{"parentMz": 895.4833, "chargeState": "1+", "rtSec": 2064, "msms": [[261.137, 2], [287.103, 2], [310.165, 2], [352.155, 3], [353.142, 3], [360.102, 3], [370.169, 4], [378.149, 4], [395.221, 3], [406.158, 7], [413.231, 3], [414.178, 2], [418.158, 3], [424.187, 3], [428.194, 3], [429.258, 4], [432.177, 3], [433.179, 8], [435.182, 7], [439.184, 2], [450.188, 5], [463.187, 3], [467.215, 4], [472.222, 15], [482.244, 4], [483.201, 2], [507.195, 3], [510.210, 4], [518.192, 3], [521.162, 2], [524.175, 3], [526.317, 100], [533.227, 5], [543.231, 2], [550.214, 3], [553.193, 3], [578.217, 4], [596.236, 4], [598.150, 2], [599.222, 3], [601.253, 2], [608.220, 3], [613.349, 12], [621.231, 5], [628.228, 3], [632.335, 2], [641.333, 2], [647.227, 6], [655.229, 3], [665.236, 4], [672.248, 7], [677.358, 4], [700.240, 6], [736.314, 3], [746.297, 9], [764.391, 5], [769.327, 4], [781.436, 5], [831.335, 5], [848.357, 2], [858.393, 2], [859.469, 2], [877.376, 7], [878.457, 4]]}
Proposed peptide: NPASPPLSL (99%)
Mods: none
Mass error: -5.6 ppm
Explained intensity: 44%
Bond coverage: 6 of 8
Source protein: Aminoacyl tRNA synthase complex-interacting multifunctional protein 2 (AIMP2, Q13155)
Annotation: 352.16 (b4-H2O) | 353.14 (b4-NH3) | 370.17 (b4) | 395.22 (internal SPPL) | 429.26 (y4) | 450.19 (b5-NH3) | 467.22 (b5) | 526.32 (y5) | 613.35 (y6) | 677.36 (b7) | 764.39 (b8) | 781.44 (y8) | 878.46 (p-NH3)

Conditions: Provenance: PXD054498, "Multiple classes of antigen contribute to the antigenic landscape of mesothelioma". The material is from Homo sapiens. The sample: material: pleural effusion cells; clinical group: epithelioid malignant pleural mesothelioma; extract: HLA class I peptides (W6/32 immunoprecipitation). The peptides were not produced by a protease digestion step. Data acquired on Bruker Daltonics timsTOF series.